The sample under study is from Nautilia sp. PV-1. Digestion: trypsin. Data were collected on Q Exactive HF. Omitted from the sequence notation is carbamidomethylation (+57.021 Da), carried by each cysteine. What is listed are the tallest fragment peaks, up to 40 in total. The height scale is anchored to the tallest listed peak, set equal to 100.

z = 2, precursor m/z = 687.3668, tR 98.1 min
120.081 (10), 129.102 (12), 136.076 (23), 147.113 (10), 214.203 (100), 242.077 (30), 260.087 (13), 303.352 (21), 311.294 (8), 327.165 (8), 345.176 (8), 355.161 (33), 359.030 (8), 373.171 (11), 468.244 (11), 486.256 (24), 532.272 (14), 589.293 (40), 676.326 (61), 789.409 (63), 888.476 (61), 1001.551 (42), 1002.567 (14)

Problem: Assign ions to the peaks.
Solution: y1-H2O = 129.102 | y1 = 147.113 | b3-H2O = 242.077 | b3 = 260.087 | a4 = 345.176 | b4-H2O = 355.161 | b4 = 373.171 | b5-H2O = 468.244 | b5 = 486.256 | y6 = 532.272 | y7 = 589.293 | y8 = 676.326 | y9 = 789.409 | y10 = 888.476

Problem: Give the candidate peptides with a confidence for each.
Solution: N[Deamidated]GSILVISGPSGSGK
Certainty: firm, 98%
Lower-ranked matches: none

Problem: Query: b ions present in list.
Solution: b3, b4 and b5.

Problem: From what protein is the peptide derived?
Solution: Guanylate kinase (gmk, B9L8B7, Nautilia profundicola), residues 5 to 19.